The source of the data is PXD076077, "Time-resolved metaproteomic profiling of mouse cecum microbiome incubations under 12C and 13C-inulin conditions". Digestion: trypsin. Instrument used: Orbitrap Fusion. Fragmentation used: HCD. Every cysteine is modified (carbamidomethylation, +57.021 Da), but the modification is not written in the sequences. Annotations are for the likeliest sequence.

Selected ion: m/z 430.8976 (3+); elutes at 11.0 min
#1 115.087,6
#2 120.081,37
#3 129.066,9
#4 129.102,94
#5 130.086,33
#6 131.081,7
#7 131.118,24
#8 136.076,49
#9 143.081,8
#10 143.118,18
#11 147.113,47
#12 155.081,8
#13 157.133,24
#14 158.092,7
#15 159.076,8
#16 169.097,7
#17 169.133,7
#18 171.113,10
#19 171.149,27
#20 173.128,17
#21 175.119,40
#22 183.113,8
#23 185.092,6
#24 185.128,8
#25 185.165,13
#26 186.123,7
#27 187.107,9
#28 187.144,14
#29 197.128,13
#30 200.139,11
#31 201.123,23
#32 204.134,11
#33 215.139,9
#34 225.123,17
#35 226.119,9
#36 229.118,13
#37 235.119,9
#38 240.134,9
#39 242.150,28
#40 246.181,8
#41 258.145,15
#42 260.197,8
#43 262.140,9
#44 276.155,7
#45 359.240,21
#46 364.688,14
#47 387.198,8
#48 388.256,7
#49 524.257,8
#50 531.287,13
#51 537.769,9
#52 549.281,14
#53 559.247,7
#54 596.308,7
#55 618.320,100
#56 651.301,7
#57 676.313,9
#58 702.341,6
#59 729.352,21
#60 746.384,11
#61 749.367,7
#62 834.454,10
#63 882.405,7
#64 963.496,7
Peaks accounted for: 147.113 y1 +K; 276.155 y2 +E; 834.454 y7; 963.496 y8 +E; 596.308 y10^2 +VE; 129.102 y1-H2O; 130.086 y1-NH3; 258.145 y2-H2O; 537.769 y9-H2O^2; 171.149 a2
Best match: VVEESTKELEK, secure
PTMs: none | Formula: C55H95N13O22 | Calculated mass: 1289.6715 Da | Explained intensity: 25%